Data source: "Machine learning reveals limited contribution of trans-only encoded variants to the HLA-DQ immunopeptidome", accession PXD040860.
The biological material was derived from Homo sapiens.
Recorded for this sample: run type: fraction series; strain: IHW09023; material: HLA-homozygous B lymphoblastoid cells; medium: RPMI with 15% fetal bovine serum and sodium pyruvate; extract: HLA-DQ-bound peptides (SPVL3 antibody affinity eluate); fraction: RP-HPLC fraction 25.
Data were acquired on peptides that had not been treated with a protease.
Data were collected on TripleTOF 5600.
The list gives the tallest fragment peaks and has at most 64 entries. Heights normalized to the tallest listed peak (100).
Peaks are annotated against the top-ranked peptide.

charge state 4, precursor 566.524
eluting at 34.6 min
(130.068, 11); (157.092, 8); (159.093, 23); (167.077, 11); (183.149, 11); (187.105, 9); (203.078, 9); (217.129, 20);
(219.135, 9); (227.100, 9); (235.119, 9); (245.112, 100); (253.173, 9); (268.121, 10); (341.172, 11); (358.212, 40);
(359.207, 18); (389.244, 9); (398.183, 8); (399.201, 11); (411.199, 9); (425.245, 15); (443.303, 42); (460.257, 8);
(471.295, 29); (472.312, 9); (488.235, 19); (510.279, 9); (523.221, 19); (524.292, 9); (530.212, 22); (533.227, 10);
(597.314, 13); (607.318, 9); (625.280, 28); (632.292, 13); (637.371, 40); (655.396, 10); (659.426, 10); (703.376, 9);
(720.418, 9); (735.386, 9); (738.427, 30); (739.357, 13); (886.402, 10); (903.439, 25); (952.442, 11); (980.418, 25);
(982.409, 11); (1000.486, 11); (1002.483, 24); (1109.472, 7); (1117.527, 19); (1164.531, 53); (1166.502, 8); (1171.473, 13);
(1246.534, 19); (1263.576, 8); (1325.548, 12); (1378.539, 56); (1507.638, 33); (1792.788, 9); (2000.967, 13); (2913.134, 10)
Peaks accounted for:
886.402  y7
1164.531  y9 +YD
1263.576  y10 +V
632.292  y10²⁺
1378.539  y11 +D
1507.638  y12 +E
1792.788  y15 +PST
358.212  b3 +LPF
471.295  b4 +L
655.396  b6 +PS
1000.486  b9 +TED
1246.534  y10-NH3
637.371  b6-H2O
738.427  b7-H2O
183.149  a2
443.303  a4
488.235  int(CRVE)
530.212  int(PSTED)
159.093  Imm-W
Candidate: LPFLPSTEDVYDCRVEHWG
Probability: 90%
Competing matches: none found
Mods: none; Molecular formula: C103H147N25O31S; Bond coverage: 8 of 18; Source protein: HLA class II histocompatibility antigen, DR alpha chain (HLA-DRA, P01903); Observed mass: 2262.067 Da